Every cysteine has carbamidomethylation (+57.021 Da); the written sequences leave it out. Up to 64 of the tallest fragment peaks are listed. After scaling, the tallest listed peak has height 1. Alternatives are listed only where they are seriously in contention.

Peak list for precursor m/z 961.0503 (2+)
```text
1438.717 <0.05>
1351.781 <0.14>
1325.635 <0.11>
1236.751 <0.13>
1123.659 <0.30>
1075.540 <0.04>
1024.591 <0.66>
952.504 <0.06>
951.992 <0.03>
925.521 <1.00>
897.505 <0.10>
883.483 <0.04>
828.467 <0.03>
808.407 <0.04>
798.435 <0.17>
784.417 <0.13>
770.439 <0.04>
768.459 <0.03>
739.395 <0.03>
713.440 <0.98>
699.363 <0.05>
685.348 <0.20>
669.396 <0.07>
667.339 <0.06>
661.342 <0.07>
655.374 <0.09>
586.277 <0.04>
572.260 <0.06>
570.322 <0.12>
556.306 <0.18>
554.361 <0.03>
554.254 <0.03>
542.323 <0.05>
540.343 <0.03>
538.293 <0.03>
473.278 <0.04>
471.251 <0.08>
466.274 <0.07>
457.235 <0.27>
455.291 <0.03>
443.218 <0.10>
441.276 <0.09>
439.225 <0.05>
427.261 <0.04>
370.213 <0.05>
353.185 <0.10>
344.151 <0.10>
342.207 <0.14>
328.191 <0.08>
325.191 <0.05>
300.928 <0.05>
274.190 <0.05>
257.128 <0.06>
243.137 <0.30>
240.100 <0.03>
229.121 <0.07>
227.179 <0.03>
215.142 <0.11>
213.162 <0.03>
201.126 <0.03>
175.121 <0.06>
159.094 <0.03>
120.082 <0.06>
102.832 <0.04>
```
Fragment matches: 175.121 is y(1)+ +R, 713.440 is y(6)+, 828.467 is y(7)+ +D, 925.521 is y(8)+ +P, 1024.591 is y(9)+ +V, 1123.659 is y(10)+ +V, 1236.751 is y(11)+ +L, 1351.781 is y(12)+ +D, 243.137 is b(2)+ +LE, 342.207 is b(3)+ +V, 457.235 is b(4)+ +D, 570.322 is b(5)+ +L, 685.348 is b(6)+ +D, 798.435 is b(7)+ +L, 897.505 is b(8)+ +V, 439.225 is b(4)-H2O+, 667.339 is b(6)-H2O+, 215.142 is a(2)+, 542.323 is a(5)+, 770.439 is a(7)+, 201.126 is int(EV-CO), 213.162 is int(LV), 229.121 is int(EV), 325.191 is int(PNL), 328.191 is int(VDL), 344.151 is int(EVD), 427.261 is int(DLVV), 441.276 is int(LDLV), 443.218 is int(VDLD)
Interpretation: LEVDLDLVVPDPNLTLR
P(correct): 99%
Mods: none | Calculated mass: 1920.0568 Da | Matched intensity: 74% | Bond coverage: 11 of 16 | Source protein: UvrABC system protein A (uvrA, A0AAW9JU16) | Position in protein: 286-302 | Species: Carnobacterium maltaromaticum | Residues the ladder does not order: L1-E2, P12-L16
Probable co-eluting peptide: QQILISYLQAMENDVR (2+), giving 257.128 is b(2)+, 274.190 is y(2)+, 370.213 is b(3)+, 1075.540 is y(9)+, 1325.635 is y(11)+, 1438.717 is y(12)+

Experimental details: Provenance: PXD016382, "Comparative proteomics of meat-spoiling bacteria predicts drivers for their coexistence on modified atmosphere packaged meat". Sample details: material: bacterial cells; medium: meat simulation medium; time: exponential growth phase. Cleaved with trypsin. Acquisition: HCD on Q Exactive HF-X.